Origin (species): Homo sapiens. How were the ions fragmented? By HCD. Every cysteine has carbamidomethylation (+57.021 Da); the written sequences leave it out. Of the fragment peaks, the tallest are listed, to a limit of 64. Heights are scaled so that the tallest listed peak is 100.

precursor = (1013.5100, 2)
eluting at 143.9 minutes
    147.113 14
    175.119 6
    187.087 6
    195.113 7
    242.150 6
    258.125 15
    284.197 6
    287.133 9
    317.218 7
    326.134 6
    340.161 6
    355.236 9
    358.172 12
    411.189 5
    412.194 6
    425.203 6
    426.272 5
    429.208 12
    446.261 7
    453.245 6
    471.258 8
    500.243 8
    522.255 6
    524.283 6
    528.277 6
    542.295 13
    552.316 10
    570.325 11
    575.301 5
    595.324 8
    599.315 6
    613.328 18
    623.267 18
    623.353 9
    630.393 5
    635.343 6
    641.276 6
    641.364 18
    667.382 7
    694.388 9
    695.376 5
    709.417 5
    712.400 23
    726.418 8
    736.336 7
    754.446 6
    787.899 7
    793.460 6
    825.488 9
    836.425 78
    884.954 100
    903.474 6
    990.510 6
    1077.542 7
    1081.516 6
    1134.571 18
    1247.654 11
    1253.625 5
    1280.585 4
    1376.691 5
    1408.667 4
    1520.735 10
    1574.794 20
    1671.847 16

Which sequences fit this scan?
1. AWPPPTELGSSGSALEEGIK (99%)

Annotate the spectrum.
y18++ at 884.954; y17++ at 836.425; y16+ at 1574.794; y12+ at 1134.571; y17+ at 1671.847; b2+ at 258.125; y1+ at 147.113; y13+ at 1247.654; y3+ at 317.218; y16++ at 787.899; y11+ at 1077.542; internal PP at 195.113; y4+ at 446.261; internal PPPTE at 522.255; y10+ at 990.510; internal PPPTEL at 635.343; internal PPTE at 425.203; y9+ at 903.474; y14+ at 1376.691; y5+ at 575.301